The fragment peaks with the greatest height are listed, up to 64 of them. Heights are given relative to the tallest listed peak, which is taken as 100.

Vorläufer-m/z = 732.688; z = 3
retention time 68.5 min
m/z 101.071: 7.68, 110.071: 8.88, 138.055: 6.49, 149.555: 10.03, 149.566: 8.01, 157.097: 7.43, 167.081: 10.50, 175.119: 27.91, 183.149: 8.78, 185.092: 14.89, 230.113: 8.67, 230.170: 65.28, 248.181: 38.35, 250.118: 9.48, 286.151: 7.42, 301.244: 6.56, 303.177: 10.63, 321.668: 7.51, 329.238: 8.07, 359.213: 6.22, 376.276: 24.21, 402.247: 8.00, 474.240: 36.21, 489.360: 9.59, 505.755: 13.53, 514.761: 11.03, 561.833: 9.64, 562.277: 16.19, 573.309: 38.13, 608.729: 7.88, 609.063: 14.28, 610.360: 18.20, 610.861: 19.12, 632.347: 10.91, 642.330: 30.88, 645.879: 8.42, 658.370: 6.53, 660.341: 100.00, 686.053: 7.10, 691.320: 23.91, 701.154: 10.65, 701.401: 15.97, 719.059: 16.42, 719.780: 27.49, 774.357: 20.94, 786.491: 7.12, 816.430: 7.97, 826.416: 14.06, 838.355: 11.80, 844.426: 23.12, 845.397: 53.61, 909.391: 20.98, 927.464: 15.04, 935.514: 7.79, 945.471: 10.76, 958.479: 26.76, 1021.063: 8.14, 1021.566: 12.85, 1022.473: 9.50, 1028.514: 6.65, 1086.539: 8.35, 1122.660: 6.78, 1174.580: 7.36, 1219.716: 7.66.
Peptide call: [+229.1629]-EDVSPSTTQLAM[+15.9949]EC[+57.0215]VQR
Assignment confidence: confident
PTMs: a TMT 6/10/11-plex tag on the N-terminus, oxidation on M12 and carbamidomethylation on C14
Chemical formula: C86[13C]4H151N24[15N]O34S2
Explained intensity: 64%
Backbone bonds with an ion: 14 of 16
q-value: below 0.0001
Precursor neutral mass: 2195.042 Da
What each peak is:
* 101.07 = imm(Q)
* 157.10 = internal-SP-CO
* 167.08 = internal-SP-H2O
* 175.12 = y1
* 185.09 = internal-SP
* 230.11 = internal-TQ
* 230.17 = cleaved tag
* 286.15 = y2-NH3
* 303.18 = y2
* 359.21 = b1
* 402.25 = y3
* 474.24 = b2
* 562.28 = y4
* 573.31 = b3
* 632.35 = a4
* 642.33 = b4-H2O
* 660.34 = b4
* 691.32 = y5
* 774.36 = y6-CH4SO
* 816.43 = a6
* 826.42 = b6-H2O
* 838.36 = y6
* 844.43 = b6
* 845.40 = y7-CH4SO
* 909.39 = y7
* 927.46 = b7-H2O
* 945.47 = b7
* 958.48 = y8-CH4SO
* 1022.47 = y8
* 1028.51 = b8-H2O
* 1086.54 = y9-CH4SO
* 1174.58 = b9

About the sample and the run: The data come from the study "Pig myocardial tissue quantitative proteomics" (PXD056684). Sample from Sus scrofa domesticus. Sample conditions: strain: Large White; material: myocardial tissue. Proteolytic enzyme: trypsin. Measured on Orbitrap Fusion (HCD).